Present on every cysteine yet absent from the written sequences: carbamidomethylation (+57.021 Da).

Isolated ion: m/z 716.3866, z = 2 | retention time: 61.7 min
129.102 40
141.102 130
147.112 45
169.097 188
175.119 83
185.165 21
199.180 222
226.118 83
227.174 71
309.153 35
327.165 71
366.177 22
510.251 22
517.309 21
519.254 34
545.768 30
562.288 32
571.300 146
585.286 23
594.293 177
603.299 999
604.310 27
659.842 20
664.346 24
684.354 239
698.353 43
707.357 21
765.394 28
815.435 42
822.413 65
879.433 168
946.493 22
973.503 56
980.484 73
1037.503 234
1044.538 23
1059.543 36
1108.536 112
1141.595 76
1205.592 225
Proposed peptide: LIPAGTGGTM(ox)TQIR (99%)
Calculated mass: 1430.7551 Da
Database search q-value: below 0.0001
Peak labels:
129.102 40 none
141.102 130 internal-PA-CO
147.112 45 none
169.097 188 internal-PA
175.119 83 y1
185.165 21 none
199.180 222 a2
226.118 83 internal-PAG
227.174 71 b2
309.153 35 none
327.165 71 internal-PAGT
366.177 22 none
510.251 22 y10-H2O^2+
517.309 21 y4
519.254 34 y10^2+
545.768 30 y11-H2O^2+
562.288 32 none
571.300 146 y12-CH4SO^2+
585.286 23 none
594.293 177 y12-H2O^2+
603.299 999 y12^2+
604.310 27 none
659.842 20 y13^2+
664.346 24 y5
684.354 239 none
698.353 43 none
707.357 21 none
765.394 28 y6
815.435 42 y8-CH4SO
822.413 65 y7
879.433 168 y8
946.493 22 none
973.503 56 y10-CH4SO
980.484 73 y9
1037.503 234 y10
1044.538 23 y11-CH4SO
1059.543 36 none
1108.536 112 y11
1141.595 76 y12-CH4SO
1205.592 225 y12

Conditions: The proteins underwent trypsin digestion. Spectra were recorded on Orbitrap Exploris 480 using HCD fragmentation.